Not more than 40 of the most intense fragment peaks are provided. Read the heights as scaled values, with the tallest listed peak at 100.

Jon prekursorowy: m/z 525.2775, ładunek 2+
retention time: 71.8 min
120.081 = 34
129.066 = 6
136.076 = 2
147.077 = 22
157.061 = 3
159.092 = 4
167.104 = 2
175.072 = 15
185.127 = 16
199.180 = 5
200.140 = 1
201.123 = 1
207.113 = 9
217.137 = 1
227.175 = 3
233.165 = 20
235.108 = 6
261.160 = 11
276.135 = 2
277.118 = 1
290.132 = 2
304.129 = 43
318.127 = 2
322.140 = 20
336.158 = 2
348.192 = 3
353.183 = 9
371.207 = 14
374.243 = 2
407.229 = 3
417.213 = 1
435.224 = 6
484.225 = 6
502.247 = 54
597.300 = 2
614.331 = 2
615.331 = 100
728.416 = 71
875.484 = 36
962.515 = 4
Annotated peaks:
| m/z | ion |
|---|---|
| 185.127 | y1 +R[Label:13C(6)15N(4)] |
| 371.207 | y2 +W |
| 502.247 | y3 +M |
| 615.331 | y4 +I |
| 728.416 | y5 +L |
| 875.484 | y6 +F |
| 962.515 | y7 +S |
| 175.072 | b2 +SS |
| 322.140 | b3 +F |
| 435.224 | b4 +L |
| 157.061 | b2-18 |
| 304.129 | b3-18 |
| 417.213 | b4-18 |
| 147.077 | a2 |
| 407.229 | a4 |
| 199.180 | internal LI-28 |
| 207.113 | internal SF-28 |
| 227.175 | internal LI |
| 233.165 | internal FL-28 |
| 235.108 | internal SF |
| 261.160 | internal FL |
| 290.132 | internal MW-28 |
| 318.127 | internal MW |
| 348.192 | internal SFL |
| 374.243 | internal FLI |
| 120.081 | imm F |
| 159.092 | imm W |
Best candidate: SSFLIMWR[Label:13C(6)15N(4)]
Confidence: 99%
PTMs: a heavy SILAC label on R8
Precursor error: +0.1 ppm
Explained intensity: 93%
Cleavages seen: 7 of 7
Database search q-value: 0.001
Protein match: Vacuolar protein-sorting-associated protein 25 (VPS25, Q9BRG1)
Location: 95-102
Organism: Homo sapiens
Residues the ladder does not order: none

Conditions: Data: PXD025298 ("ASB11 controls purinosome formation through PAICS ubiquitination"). Taxon: Homo sapiens. The sample: material: kidney cells; treatment: proteasome inhibitor MG132; dose: 1 mM; time: 16 hours; medium: SILAC DMEM with 10% dialyzed fetal bovine serum; extract: K-ε-GG ubiquitin remnant peptide enrichment; method: SILAC (heavy Arg10/Lys6 vs light), Orbitrap Elite; silac mix: ASB11 overexpression (heavy) vs empty vector (light). The protease used was trypsin. Method used for fragmentation: HCD.